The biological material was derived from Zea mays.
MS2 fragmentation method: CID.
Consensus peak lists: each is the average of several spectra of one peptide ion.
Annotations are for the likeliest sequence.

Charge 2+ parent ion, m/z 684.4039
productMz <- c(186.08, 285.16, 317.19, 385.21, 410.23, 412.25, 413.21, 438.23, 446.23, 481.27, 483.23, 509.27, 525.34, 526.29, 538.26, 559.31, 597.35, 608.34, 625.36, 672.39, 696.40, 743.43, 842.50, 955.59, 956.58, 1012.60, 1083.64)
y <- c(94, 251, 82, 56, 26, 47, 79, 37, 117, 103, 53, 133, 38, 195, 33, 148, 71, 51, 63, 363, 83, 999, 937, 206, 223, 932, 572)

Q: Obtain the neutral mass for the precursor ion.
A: Neutral mass = 2 × (m/z − 1.00728) = 1366.793 Da.

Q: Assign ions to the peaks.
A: b2 = 186.08; b3 = 285.16; y3 = 317.19; a5 = 385.21; b5 = 413.21; y4 = 446.23; b6-NH3 = 509.27; b6 = 526.29; y5 = 559.31; b7-NH3 = 608.34; b7 = 625.36; y6 = 672.39; b8 = 696.40; y7 = 743.43; y8 = 842.50; y9 = 955.59; y9 isotope = 956.58; y10 = 1012.60; y11 = 1083.64

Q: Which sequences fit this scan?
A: ANVAGLVALLEAAR (99%)

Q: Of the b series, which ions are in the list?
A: b2, b3, b5, b6, b7 and b8.

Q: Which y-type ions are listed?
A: y3, y4, y5, y6, y7, y8, y9, y10 and y11.

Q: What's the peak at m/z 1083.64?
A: The peak at m/z 1083.64 is assigned to y11, which represents the last 11 residues (AGLVALLEAAR), charge 1+.